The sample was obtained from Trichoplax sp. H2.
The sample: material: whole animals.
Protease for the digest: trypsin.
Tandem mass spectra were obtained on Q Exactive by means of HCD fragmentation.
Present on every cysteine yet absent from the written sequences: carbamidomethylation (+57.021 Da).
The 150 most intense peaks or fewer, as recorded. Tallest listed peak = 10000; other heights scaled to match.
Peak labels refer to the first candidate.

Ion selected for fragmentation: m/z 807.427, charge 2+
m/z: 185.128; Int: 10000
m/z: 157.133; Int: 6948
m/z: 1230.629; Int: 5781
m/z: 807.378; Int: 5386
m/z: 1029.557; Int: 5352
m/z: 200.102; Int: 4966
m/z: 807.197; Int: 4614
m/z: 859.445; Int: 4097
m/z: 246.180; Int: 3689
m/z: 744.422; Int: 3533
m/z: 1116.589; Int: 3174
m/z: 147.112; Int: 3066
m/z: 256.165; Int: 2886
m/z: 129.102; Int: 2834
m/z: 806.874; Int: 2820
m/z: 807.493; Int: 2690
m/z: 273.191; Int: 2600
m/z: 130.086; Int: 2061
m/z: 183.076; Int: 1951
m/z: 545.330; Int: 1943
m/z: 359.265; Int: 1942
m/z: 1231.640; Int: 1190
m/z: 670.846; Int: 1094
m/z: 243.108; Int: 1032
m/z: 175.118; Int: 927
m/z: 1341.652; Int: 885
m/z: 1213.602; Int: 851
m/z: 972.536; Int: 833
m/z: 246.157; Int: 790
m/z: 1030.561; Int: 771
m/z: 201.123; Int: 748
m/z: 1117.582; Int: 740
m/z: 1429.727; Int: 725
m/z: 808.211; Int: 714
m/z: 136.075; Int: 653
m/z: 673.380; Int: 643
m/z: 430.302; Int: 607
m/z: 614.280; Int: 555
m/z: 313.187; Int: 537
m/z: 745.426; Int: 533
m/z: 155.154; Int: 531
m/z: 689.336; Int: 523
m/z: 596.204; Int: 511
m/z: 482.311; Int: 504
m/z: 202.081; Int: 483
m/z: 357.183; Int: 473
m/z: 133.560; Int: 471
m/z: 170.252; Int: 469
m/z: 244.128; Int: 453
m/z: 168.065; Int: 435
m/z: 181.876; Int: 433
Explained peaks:
y1 +K	147.112
y2 +V	246.180
y3 +I	359.265
y4 +A	430.302
y5 +D	545.330
y6 +Q	673.380
y7 +A	744.422
y8 +D	859.445
y9 +L	972.536
y10 +G	1029.557
y11 +S	1116.589
y12 +N	1230.629
y14 +AQ	1429.727
b2 +AL	185.128
b3 +A	256.165
y1-H2O	129.102
y1-NH3	130.086
y12-NH3	1213.602
y13-NH3	1341.652
y13-H2O++	670.846
a2	157.133
int(AQ)	200.102
int(NS)	202.081
int(QN)	243.108
int(LAQ)	313.187
y7 isotope	745.426
y10 isotope	1030.561
y12 isotope	1231.640
Possible peptides:
  ALAQNSGLDAQDAIVK (prob. 0.99)
Calculated mass: 1612.8420 Da | Share of listed intensity explained: 71% | Cleavages seen: 14 of 15 | From protein: T-complex protein 1 subunit zeta (TRIADDRAFT_38421, B3SAN6) | Protein positions: 450-465 | Measured neutral mass: 1612.839 Da